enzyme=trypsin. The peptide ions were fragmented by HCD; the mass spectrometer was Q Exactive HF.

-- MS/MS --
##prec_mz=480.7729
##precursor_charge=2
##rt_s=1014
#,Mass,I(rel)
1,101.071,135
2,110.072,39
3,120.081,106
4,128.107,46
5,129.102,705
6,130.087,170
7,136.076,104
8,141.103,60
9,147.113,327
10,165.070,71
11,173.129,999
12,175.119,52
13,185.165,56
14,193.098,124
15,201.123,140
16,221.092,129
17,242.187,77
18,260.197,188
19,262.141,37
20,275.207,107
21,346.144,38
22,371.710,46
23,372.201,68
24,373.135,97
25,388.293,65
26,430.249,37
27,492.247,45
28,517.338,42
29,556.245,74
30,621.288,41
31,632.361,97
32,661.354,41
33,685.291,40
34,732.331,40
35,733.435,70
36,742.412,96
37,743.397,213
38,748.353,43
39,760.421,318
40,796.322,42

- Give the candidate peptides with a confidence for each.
  - TVQDEIKK (99%)

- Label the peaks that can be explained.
    101.071 imm. Q
  129.102 y(1)-H2O
  130.087 y(1)-NH3
  147.113 y(1)
  173.129 a(2)
  201.123 b(2)
  242.187 int IK
  275.207 y(2)
  371.710 y(6)-H2O 2+
  372.201 y(6)-NH3 2+
  373.135 int QDE
  388.293 y(3)
  430.249 y(7) 2+
  517.338 y(4)
  632.361 y(5)
  742.412 y(6)-H2O
  743.397 y(6)-NH3
  760.421 y(6)